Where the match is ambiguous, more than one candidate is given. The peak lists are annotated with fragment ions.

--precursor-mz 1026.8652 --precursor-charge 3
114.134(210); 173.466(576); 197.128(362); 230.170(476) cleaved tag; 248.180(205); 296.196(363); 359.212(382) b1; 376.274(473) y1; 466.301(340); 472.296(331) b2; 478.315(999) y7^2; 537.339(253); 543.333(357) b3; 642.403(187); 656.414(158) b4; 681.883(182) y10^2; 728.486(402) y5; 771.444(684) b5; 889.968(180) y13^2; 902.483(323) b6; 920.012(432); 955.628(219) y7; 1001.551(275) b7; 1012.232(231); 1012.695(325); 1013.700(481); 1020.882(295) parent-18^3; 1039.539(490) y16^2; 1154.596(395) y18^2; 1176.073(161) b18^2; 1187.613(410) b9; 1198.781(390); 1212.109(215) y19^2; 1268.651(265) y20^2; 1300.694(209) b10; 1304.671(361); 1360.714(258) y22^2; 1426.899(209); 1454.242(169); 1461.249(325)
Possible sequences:
#1 (+229.16)-ELALDMVGEIWTEYEDARPLAAK(+229.16), very likely, 90%
PTMs: a TMT 6/10/11-plex tag on the N-terminus and a TMT 6/10/11-plex tag on K23
Molecular formula: C133[13C]8H222N30[15N]2O42S
Calculated mass: 3077.6149 Da
Bonds covered: 13 of 22
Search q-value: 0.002
From protein: Putative cleavage and polyadenylation protein (CTHT_0073250, G0SHT0)
Precursor neutral mass: 3077.574 Da

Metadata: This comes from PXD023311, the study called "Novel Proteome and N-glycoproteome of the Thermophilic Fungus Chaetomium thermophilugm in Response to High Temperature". The sample was prepared from Thermochaetoides thermophila. Experimental condition: strain: CGMCC 3.17990; material: mycelium; medium: CCM medium; time: 3 days growth; temperature: 30, 50 and 55 °C mixed in one TMT set; fraction: 17. Peptides were produced with trypsin as the protease. Setup: Q Exactive Plus, HCD.